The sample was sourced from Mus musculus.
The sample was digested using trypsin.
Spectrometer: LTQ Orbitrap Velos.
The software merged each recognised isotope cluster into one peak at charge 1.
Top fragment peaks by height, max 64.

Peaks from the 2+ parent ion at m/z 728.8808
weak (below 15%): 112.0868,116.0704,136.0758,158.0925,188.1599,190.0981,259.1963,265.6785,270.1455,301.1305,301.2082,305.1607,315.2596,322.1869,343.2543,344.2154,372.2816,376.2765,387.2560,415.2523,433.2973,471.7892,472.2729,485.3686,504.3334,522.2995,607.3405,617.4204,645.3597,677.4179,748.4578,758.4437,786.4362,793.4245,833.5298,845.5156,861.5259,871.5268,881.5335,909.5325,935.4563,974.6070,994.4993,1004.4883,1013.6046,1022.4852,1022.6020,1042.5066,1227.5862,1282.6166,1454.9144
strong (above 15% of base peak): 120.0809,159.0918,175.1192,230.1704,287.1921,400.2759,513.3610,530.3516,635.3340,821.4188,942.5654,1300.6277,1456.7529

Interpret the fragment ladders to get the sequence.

Since the precursor at m/z 728.8808 has charge 2+, its neutral mass is 1455.747 Da.

y ladder from the C-terminus, baseline water + proton = 19.018:
y1 175.1192: +156.1014 = R
y2 322.1869: +147.0677 = F
y4 522.2995: +200.1126 = a gap that may be L/I + S, or T + V (this step gives no order)
y 1042.5066: +520.2071 = an unassigned stretch
The last y ion falls 414.25 short of MH+, which corresponds to a gap that may be A + N, or G + Q, after taking off the terminal +229.16 (this step gives no order)

b-ion ladder, read starting at the N-terminus, from a single proton (1.007):
b1 287.1921: +286.1848 = G with the terminal +229.16
b2 344.2154: +57.0233 = G
b3 415.2523: +71.0369 = A
b4 472.2729: +57.0206 = G
b5 635.3340: +163.0611 = Y
b6 821.4188: +186.0848 = W
b7 935.4563: +114.0375 = N
b8 1022.4852: +87.0289 = S
Whole peptide (MH+, less water) minus the last b ion: 416.26 = an unassigned stretch

Between the cleavages of b 1022.4852 and y 322.1869, by the precursor mass: 113.09 = L/I

Match: [TMT6plex]-GGAGYWNSLFR, calculated mass 1455.746 Da. Caveat: nothing in these steps tells L from I.

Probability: 99%
Ions assigned: intact tag (230.1704); b5 (635.3340); parent (1456.7529); y1 (175.1192); immonium W (159.0918); b6 (821.4188); immonium F (120.0809); b1 (287.1921); a5 (607.3405); b4 (472.2729); b10 (1282.6166); y2-NH3 (305.1607); b8 (1022.4852); b7 (935.4563); y1-NH3 (158.0925); immonium Y (136.0758); a8 (994.4993); a1 (259.1963); b3 (415.2523); a3 (387.2560); y2 (322.1869); b2 (344.2154); immonium R-NH3 (112.0868); b8-H2O (1004.4883); y4 (522.2995); y8 (1042.5066)